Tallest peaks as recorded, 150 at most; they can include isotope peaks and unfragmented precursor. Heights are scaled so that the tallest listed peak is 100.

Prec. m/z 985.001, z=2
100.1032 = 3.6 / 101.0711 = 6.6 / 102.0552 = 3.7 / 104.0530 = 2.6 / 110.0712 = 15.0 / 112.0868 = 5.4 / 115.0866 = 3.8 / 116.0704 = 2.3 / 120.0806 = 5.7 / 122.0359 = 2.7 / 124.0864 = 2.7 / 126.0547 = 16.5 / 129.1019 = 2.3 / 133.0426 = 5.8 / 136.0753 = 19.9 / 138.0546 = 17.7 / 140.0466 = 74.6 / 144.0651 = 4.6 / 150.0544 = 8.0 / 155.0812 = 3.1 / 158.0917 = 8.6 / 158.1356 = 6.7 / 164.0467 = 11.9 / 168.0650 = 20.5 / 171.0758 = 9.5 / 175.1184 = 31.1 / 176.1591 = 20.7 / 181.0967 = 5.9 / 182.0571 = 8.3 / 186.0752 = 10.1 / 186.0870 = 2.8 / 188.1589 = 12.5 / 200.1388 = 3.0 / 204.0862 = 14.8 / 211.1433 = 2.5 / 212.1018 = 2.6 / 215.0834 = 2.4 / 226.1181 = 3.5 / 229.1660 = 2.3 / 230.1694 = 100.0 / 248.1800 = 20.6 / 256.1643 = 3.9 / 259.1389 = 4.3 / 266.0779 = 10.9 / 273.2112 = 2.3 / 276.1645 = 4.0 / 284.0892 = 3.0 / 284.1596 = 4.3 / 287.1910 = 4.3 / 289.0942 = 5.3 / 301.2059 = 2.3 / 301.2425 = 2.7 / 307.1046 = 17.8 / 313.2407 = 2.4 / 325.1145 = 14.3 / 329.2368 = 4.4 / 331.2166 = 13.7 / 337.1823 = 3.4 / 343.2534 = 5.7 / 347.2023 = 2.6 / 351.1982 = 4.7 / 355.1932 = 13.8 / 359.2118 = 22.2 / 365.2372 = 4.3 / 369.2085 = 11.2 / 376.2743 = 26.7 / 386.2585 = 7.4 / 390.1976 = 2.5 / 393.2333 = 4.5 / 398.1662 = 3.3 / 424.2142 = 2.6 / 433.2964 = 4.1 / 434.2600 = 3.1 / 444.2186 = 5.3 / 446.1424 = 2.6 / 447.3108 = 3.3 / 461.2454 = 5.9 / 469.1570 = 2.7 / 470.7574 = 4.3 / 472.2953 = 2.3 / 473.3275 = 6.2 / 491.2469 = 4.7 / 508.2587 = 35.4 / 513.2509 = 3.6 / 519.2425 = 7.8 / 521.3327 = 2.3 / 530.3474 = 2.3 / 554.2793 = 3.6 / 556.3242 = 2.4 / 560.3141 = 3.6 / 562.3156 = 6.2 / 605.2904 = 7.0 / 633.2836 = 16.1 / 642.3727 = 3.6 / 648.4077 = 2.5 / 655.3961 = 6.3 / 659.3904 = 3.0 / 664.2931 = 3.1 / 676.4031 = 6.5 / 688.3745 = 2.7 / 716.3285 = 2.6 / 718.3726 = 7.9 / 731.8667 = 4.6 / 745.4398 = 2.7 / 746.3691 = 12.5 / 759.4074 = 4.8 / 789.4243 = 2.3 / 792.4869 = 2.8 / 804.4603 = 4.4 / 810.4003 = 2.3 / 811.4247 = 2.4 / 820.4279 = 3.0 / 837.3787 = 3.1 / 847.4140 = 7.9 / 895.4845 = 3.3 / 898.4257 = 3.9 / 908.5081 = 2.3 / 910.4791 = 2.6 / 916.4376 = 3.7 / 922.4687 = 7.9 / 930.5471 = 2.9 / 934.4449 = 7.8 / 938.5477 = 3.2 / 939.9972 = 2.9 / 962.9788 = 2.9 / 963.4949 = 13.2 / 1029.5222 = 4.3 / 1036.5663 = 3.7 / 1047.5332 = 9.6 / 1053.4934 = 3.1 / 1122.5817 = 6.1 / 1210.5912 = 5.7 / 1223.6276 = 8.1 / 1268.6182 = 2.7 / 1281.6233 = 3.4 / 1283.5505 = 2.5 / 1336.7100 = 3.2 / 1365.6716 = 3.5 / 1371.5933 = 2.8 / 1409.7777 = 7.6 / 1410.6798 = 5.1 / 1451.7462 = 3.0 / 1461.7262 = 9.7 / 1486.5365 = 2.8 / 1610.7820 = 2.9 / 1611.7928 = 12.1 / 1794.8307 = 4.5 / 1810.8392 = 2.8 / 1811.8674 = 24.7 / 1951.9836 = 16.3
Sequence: (tmt)-EC(cam)NLTSLYAQVNATR (confident, 99%)
Mods: a TMT 6/10/11-plex tag on the N-terminus and carbamidomethylation on C2
Matched intensity: 33%
Backbone bonds with an ion: 14 of 14
Taxon: Nematostella vectensis
Precursor neutral mass: 1967.987 Da
Ion assignments:
Imm-Q: 101.0711
Imm-E: 102.0552
Imm-R-NH3: 112.0868
Imm-C(cam): 133.0426
Imm-Y: 136.0753
y1-NH3: 158.0917
y1: 175.1184
whole tag: 230.1694
y2-NH3: 259.1389
y2: 276.1645
a1: 331.2166
y3: 347.2023
b1: 359.2118
y4-NH3: 444.2186
y4: 461.2454
a2: 491.2469
b2: 519.2425
y5: 560.3141
a3: 605.2904
b3: 633.2836
y6: 688.3745
a4: 718.3726
b4: 746.3691
y7: 759.4074
b5: 847.4140
b6-H2O: 916.4376
y8: 922.4687
b6: 934.4449
b7-H2O: 1029.5222
b7: 1047.5332
y10: 1122.5817
b8: 1210.5912
y11: 1223.6276
b9: 1281.6233
y12: 1336.7100
y14: 1610.7820

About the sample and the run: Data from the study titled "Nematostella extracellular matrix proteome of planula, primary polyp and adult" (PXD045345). Sample organism: Nematostella vectensis. Conditions of this sample: material: decellularized mesoglea (extracellular matrix). Proteolysis: trypsin. Run on Q Exactive.